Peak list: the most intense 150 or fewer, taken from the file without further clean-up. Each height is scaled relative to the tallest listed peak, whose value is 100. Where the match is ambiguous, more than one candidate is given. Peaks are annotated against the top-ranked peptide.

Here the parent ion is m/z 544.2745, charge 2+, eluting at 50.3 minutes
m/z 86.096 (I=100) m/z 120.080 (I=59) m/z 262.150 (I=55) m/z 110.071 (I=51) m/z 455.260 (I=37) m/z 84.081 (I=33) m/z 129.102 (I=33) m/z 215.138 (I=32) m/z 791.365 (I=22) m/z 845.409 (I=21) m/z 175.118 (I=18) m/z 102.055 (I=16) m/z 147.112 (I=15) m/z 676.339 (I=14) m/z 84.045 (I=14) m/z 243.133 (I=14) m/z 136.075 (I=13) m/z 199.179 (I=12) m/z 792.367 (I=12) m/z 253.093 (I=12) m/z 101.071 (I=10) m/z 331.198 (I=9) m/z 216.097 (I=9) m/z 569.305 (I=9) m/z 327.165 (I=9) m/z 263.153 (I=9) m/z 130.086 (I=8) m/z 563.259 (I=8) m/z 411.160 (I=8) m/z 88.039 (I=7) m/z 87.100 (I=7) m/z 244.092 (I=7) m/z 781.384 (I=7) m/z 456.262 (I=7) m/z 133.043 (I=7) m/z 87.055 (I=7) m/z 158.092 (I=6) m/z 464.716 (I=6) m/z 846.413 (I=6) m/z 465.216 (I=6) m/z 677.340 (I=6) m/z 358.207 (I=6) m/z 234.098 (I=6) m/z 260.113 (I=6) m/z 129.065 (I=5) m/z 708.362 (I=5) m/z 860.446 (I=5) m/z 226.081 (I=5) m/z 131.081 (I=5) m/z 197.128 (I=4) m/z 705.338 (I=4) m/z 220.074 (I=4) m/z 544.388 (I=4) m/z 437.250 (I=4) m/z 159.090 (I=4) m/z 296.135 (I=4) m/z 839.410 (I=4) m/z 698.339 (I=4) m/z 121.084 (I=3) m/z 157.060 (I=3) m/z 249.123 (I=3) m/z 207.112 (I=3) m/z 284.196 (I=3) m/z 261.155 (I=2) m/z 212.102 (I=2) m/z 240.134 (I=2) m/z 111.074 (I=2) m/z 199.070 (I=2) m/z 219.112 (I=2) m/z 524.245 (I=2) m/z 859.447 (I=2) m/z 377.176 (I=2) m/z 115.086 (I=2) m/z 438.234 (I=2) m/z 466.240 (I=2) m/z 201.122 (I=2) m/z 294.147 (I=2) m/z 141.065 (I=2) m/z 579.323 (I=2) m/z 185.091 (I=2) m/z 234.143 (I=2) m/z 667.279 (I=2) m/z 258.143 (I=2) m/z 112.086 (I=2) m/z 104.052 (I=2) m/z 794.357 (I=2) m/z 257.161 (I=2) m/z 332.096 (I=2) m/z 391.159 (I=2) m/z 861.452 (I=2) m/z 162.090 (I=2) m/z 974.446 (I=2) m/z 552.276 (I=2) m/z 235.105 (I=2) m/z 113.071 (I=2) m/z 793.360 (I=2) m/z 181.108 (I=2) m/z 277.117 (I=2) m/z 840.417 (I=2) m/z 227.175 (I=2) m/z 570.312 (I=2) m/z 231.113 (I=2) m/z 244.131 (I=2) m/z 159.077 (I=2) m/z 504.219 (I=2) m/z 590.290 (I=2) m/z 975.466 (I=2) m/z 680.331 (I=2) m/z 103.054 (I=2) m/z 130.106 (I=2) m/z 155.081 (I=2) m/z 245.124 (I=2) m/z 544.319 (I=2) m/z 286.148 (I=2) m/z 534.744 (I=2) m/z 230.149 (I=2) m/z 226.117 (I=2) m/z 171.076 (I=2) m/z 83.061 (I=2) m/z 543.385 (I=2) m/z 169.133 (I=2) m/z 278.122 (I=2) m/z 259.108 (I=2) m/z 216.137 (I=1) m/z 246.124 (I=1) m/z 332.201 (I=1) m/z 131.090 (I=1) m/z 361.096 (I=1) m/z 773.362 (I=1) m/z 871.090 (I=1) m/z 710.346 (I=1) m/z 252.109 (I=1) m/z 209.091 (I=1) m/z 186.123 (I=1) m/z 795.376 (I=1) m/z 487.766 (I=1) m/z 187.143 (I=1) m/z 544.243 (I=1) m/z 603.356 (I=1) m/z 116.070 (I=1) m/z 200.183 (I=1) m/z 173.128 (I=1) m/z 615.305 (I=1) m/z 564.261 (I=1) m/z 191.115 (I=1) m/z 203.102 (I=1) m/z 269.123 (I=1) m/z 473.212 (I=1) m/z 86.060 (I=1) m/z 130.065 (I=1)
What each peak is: 84.045 -> Imm-E-H2O | 84.081 -> Imm-K-NH3 | 86.096 -> Imm-L/I | 87.055 -> Imm-N | 87.100 -> Imm-L/I M+1 | 102.055 -> Imm-E | 120.080 -> Imm-F | 121.084 -> Imm-F M+1 | 129.102 -> y1-H2O | 130.086 -> y1-NH3 | 130.106 -> y1-H2O M+1 | 131.090 -> y1-NH3 M+1 | 147.112 -> y1 | 215.138 -> a2 | 243.133 -> b2 | 244.131 -> y2-NH3 | 261.155 -> y2 | 358.207 -> y3 | 391.159 -> internal FEN | 437.250 -> y4-H2O | 438.234 -> y4-NH3 | 455.260 -> y4 | 456.262 -> y4 M+1 | 552.276 -> y5-NH3 | 569.305 -> y5 | 570.312 -> y5 M+1 | 680.331 -> y6-H2O | 698.339 -> y6 | 845.409 -> y7 | 846.413 -> y7 M+1 | 974.446 -> y8
Sequence: LEFENPPNK [99%]
Modifications: none
Error: -0.1 ppm
Backbone bonds with an ion: 8 of 8
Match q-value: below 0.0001
Measured neutral mass: 1086.534 Da
Order taken from the database: none

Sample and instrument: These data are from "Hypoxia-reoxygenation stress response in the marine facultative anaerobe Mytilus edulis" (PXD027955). Species of origin: Mytilus edulis. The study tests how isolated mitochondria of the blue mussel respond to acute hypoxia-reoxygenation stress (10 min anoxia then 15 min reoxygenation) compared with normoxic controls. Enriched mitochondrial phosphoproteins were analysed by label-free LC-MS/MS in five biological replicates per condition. The sample: material: digestive gland mitochondria; extract: phosphoprotein enrichment; treatment: normoxic control. Proteins were proteolysed with trypsin. What were the spectra measured on? Q Exactive.